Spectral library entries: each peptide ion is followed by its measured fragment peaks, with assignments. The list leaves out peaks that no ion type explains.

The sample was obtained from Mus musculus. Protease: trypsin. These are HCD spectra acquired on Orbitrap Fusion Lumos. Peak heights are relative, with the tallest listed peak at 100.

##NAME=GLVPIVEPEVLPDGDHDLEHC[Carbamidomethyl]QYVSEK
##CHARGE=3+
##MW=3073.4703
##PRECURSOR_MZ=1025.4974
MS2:
143.118 32.99 = a2
147.112 10.12 = y1
171.113 41.08 = b2
270.181 15.27 = b3
310.213 63.00 = internal-LVP
326.171 100.00 = internal-VEP
363.188 38.31 = y3
367.235 9.85 = b4
439.255 83.07 = internal-PIVE
455.211 12.69 = internal-VEPE
462.256 17.14 = y4
480.317 9.15 = b5
625.317 17.78 = y5
665.349 9.12 = internal-PIVEPE
753.375 9.89 = y6
858.868 8.92 = y14++
859.373 15.24 = y14++ isotope
913.405 17.88 = y7
964.905 29.23 = y16++
965.400 66.96 = y16++ isotope
1050.461 27.51 = y8
1175.500 9.81 = y20-NH3++
1179.502 12.34 = y9
1184.010 17.26 = y20++
1240.030 11.69 = y21-NH3++
1544.663 16.39 = y12
1545.667 22.66 = y12 isotope
1716.699 13.39 = y14
1717.705 19.32 = y14 isotope
1911.766 11.00 = y16-NH3
Match confidence: firm, 99%